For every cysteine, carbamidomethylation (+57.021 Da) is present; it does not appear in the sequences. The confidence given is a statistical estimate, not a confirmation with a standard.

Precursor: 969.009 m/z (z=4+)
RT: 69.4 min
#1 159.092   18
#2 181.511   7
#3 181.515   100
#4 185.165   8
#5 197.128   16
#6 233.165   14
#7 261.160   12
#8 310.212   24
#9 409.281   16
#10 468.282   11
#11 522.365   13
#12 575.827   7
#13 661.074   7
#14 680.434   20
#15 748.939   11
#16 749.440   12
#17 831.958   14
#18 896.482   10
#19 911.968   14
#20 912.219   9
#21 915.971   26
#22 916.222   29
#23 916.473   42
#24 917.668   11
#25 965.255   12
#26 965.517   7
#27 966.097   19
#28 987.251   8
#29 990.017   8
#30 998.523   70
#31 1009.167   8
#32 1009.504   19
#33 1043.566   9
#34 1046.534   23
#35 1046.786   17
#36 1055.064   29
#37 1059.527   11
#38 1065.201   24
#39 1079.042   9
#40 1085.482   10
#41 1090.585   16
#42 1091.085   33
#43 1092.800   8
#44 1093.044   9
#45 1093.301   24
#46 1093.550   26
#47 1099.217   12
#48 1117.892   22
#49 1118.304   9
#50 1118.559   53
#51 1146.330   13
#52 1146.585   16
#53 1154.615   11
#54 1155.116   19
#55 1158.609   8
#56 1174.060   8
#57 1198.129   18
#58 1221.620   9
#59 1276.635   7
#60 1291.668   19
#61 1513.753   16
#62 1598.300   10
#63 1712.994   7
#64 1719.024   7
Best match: VLPVLGTPAPMDTWSQALGFETAAEHPRWVELVVR
Chance of being right: 90%
Formula: C178H274N46O49S
Explained intensity: 47%
Backbone bonds with an ion: 13 of 34
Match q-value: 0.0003
Measured neutral mass: 3872.007 Da
Residues whose order the peaks leave open: V1-L2, G6-T7, P8-A9, P10-W14, G19-F20, T22-R35
Fragment assignments: 159.092 = W immonium; 185.165 = a2; 310.212 = b3; 409.281 = b4; 468.282 = int. PVLGT; 522.365 = b5; 680.434 = b7; 831.958 = y14++; 896.482 = y15++; 915.971 = y33++++; 916.222 = y33++++ isotope; 916.473 = y33++++ 2nd isotope; 990.017 = y17-NH3++; 998.523 = y17++; 1009.167 = y26+++; 1009.504 = y26+++ isotope; 1055.064 = y18++; 1065.201 = y28+++; 1090.585 = y19++; 1091.085 = y19++ isotope; 1117.892 = y30+++; 1154.615 = y20++; 1155.116 = y20++ isotope; 1198.129 = y21++; 1291.668 = precursor+++

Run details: Sample from Chlamydomonas reinhardtii. For digestion, trypsin was used. The measurements were made on Orbitrap Eclipse.